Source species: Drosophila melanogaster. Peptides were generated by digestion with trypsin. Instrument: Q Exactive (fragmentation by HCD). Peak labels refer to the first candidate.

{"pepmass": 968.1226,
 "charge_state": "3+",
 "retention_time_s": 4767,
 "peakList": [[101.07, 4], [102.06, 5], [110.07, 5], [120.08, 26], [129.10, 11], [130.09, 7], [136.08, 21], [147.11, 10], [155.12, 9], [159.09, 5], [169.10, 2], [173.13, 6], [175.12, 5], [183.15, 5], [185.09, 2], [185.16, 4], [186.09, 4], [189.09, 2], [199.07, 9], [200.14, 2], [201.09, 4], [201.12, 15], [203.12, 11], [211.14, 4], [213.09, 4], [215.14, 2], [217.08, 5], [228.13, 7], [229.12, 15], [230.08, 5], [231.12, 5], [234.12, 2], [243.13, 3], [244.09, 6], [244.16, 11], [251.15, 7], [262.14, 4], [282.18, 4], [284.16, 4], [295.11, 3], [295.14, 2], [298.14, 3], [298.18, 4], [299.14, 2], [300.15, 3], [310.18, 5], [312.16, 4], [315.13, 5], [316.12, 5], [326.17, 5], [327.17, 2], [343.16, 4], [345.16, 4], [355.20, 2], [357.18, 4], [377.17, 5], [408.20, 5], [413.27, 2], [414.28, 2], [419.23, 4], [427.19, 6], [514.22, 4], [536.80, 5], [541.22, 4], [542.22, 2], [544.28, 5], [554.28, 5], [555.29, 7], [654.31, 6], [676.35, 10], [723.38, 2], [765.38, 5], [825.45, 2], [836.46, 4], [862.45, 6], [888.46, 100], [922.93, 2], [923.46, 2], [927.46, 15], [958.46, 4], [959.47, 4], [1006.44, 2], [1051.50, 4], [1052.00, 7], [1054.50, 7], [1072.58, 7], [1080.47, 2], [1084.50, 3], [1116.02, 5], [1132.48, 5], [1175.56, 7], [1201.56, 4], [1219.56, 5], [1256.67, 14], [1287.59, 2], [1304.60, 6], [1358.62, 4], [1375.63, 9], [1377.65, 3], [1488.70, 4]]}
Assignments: 147.11 -> y1; 244.16 -> y2; 251.15 -> y4^2+; 959.47 -> y8; 1175.56 -> y10; 1304.60 -> y11; 1375.63 -> y12; 1488.70 -> y13; 922.93 -> y16^2+; 958.46 -> y17^2+; 1051.50 -> y18^2+; 1116.02 -> y19^2+; 217.08 -> b2; 129.10 -> y1-H2O; 130.09 -> y1-NH3; 355.20 -> y3-H2O; 1287.59 -> y11-NH3; 1358.62 -> y12-NH3; 199.07 -> b2-H2O; 312.16 -> b3-H2O; 427.19 -> b4-H2O; 541.22 -> b5-H2O; 542.22 -> b5-NH3; 654.31 -> b6-H2O; 102.06 -> a1; 189.09 -> a2; 315.13 -> internal AEN; 343.16 -> internal IDN; 357.18 -> internal NLE; 101.07 -> Imm-Q; 159.09 -> Imm-W; 1052.00 -> y18^2+ M+1
Interpretation: ESIDNLEWAENLIAESEEQSNKEPK
Match confidence: near certain
Modifications: none
Elemental formula: C123H192N32O49
Theoretical neutral mass: 2901.3516 Da
Precursor mass error: -1.9 ppm
Matched intensity: 27%
Organism: Drosophila melanogaster
Neutral mass: 2901.346 Da